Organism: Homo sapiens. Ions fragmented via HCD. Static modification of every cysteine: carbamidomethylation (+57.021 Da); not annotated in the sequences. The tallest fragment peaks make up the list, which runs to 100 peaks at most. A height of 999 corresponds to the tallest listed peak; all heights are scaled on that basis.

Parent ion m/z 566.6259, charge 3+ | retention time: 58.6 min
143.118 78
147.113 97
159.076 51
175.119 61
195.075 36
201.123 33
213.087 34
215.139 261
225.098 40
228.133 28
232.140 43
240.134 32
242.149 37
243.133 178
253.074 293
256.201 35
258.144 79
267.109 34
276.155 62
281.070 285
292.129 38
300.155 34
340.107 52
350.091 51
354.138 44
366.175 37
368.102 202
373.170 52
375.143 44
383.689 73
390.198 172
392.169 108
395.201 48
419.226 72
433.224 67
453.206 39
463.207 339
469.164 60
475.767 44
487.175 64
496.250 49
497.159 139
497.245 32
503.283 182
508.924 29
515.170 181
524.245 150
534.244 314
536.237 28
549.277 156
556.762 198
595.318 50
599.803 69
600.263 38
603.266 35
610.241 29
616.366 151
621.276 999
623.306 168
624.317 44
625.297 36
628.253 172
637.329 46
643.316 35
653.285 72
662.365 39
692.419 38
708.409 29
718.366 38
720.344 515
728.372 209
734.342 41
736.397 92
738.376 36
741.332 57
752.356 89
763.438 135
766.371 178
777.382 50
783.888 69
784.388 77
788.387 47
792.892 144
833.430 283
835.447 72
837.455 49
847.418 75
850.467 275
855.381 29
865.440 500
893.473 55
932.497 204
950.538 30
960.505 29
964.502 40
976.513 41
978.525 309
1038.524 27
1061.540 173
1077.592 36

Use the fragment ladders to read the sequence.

Since the precursor at m/z 566.6259 has charge 3+, its neutral mass is 1696.856 Da.

Start at 19.018 (water plus a proton) and follow the y series from the C-terminus:
y1 175.119: +156.101 = R
y2 232.140: +57.021 = G
y3 392.169: +160.029 = C(+57.02)
y4 463.207: +71.038 = A
y5 534.244: +71.037 = A
y6 621.276: +87.032 = S
y7 720.344: +99.068 = V
y8 833.430: +113.086 = L/I
y9 932.497: +99.067 = V
y10 1061.540: +129.043 = E
Gap from the last y ion to MH+: 636.32 = an unassigned stretch

b series (read from the N-terminus; start 1.007, a proton):
b2 243.133: +242.126 = perhaps E + L/I, or K + N (order unknown)
b3 300.155: +57.022 = G
b ion 637.329: +337.174 = an unassigned stretch
b ion 766.371: +129.042 = E
b ion 865.440: +99.069 = V
b ion 978.525: +113.085 = L/I
b ion 1077.592: +99.067 = V

Partial sequence: [242.126 Da]G[337.174 Da]EVLVSAACGR. Mass does not tell L from I, so L stands for either.

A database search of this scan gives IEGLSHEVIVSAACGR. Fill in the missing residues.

242.126: IE, 242.127 by calculation
337.174: LSH, 337.175 by calculation
The whole peptide comes to 1696.857 Da, against 1696.856 measured.

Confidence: confident
Explained peaks:
int SA 159.076
y1 175.119
int LS 201.123
a2 215.139
int SH 225.098
y2 232.140
int GLS-H2O 240.134
b2 243.133
int GLS 258.144
int HE 267.109
b3 300.155
int SHE 354.138
int HEV 366.175
y3-NH3 375.143
b7^2 383.689
y3 392.169
int GLSH 395.201
b8^2 433.224
int SHEV 453.206
y4 463.207
y5 534.244
y11^2 599.803
y6-H2O 603.266
y6 621.276
b6 637.329
y12^2 643.316
y7 720.344
y14^2 728.372
a7 738.376
b7 766.371
y15-H2O^2 783.888
y15-H2O^2 isotope 784.388
y15^2 792.892
y8 833.430
b8 865.440
y9 932.497
b9-H2O 960.505
b9 978.525
y10 1061.540
b10 1077.592